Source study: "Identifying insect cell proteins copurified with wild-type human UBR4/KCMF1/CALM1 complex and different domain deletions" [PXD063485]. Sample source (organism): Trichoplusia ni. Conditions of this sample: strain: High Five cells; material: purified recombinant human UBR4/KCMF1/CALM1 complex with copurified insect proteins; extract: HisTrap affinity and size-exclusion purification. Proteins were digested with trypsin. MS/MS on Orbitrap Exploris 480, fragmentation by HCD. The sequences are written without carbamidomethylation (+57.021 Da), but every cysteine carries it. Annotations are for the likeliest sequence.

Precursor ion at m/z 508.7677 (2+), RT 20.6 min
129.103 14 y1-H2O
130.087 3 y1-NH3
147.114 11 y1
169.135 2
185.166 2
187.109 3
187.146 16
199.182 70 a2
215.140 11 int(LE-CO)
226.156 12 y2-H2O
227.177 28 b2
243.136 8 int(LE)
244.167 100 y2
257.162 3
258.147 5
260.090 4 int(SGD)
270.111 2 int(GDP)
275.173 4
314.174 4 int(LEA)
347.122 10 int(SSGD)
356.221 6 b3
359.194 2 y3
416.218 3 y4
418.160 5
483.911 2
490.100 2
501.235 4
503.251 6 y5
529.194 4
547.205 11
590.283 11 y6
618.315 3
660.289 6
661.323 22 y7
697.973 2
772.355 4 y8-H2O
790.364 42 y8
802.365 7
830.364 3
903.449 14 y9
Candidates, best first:
  ILEASSGDPK	0.99
Calculated mass: 1015.5186 Da
Precursor mass error: +2.2 ppm
Explained intensity: 82%
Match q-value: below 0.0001
Taxon: Trichoplusia ni
Observed mass: 1015.521 Da
Residues the ladder does not order: none